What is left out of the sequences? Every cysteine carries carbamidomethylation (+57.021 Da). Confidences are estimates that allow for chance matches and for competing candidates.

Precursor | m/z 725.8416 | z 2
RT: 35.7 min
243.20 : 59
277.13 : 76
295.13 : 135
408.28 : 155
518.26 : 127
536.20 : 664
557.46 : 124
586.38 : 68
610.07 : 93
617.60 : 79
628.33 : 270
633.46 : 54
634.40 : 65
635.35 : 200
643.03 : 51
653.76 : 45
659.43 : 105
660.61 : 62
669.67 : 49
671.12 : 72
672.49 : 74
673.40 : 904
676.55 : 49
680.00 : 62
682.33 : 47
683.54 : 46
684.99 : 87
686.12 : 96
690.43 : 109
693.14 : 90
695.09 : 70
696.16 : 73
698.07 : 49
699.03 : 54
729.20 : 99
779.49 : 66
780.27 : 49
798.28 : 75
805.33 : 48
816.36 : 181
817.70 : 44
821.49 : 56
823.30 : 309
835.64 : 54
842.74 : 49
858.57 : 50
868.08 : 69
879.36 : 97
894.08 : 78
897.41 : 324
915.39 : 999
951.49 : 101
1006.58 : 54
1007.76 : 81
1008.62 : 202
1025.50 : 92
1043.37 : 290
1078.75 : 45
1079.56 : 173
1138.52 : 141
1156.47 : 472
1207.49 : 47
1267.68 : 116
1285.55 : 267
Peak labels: 295.13 is y2, 408.28 is y3, 536.20 is y4, 635.35 is y5, 823.30 is y7, 951.49 is y9, 1008.62 is y10, 1079.56 is y11, 243.20 is b2, 557.46 is b6, 628.33 is b7, 729.20 is b8, 816.36 is b9, 915.39 is b10, 1043.37 is b11, 1156.47 is b12, 1285.55 is b13, 277.13 is y2-H2O, 518.26 is y4-H2O, 805.33 is y7-H2O, 798.28 is b9-H2O, 897.41 is b10-H2O, 1025.50 is b11-H2O, 1138.52 is b12-H2O, 1267.68 is b13-H2O
Candidates: {"LEEAGGATSVQIEM(ox)": "99%"}
Modifications: oxidation on M14; Explained intensity: 63%; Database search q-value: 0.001; Residues whose order the peaks leave open: L1-E2

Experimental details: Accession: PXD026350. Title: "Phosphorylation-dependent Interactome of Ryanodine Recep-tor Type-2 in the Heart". Origin (species): Mus musculus. Sample details: material: heart ventricle lysate; treatment: IgG isotype control antibody. Proteolytic enzyme: trypsin. The peptide ions were fragmented by CID; the mass spectrometer was LTQ Orbitrap Discovery. Fragment tolerance: 0.5 m/z.